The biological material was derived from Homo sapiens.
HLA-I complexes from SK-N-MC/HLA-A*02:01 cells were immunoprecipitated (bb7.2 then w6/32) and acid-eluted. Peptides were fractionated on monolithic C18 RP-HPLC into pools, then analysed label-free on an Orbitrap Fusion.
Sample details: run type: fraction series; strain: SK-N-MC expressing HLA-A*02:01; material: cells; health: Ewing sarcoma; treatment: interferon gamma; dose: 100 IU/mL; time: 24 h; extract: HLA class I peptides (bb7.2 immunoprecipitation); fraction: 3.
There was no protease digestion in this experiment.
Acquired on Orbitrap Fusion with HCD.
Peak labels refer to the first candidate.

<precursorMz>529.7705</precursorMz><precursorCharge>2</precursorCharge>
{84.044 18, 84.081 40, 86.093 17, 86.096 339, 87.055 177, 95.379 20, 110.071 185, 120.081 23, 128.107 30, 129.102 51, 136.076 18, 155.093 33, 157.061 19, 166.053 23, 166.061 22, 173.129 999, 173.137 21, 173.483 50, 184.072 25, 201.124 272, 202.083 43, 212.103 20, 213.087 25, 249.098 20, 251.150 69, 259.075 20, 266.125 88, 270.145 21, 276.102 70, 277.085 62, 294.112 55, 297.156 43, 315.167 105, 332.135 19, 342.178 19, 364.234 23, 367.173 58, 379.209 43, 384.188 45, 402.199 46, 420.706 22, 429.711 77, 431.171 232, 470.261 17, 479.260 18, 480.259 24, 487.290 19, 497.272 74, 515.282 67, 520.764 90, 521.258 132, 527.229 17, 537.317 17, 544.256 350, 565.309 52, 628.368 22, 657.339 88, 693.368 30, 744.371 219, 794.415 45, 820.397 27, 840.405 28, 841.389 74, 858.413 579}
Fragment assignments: y1 +M[+15.9949] 166.05 | y2 +Q 294.11 | y3 +H 431.17 | y4 +I 544.26 | y5 +I 657.34 | y6 +S 744.37 | y7 +N 858.41 | y7 2+ 429.71 | b2 +SL 201.12 | b3 +N 315.17 | b4 +S 402.20 | b5 +I 515.28 | b6 +I 628.37 | y2-H2O 276.10 | y2-NH3 277.09 | y3-CH4SO 367.17 | y4-CH4SO 480.26 | y4-NH3 527.23 | y7-CH4SO 794.42 | y7-H2O 840.41 | y7-NH3 841.39 | y7-H2O 2+ 420.71 | b3-H2O 297.16 | b4-H2O 384.19 | b5-H2O 497.27 | a2 173.13 | a5 487.29 | precursor-H2O 2+ 520.76 | precursor-NH3 2+ 521.26 | int. NS-H2O 184.07 | int. NS 202.08 | int. IH 251.15 | int. HQ 266.13 | int. IIH 364.23 | int. IHQ 379.21 | imm. Q-NH3 84.04 | imm. L/I 86.10 | imm. N 87.06 | imm. H 110.07
Likeliest peptide: SLNSIIHQM[+15.9949]
Reliability: 0.99
Also possible: none
PTMs: oxidation on M9
Formula: C44H75N13O15S
Theoretical neutral mass: 1057.5226 Da
Precursor neutral mass: 1057.526 Da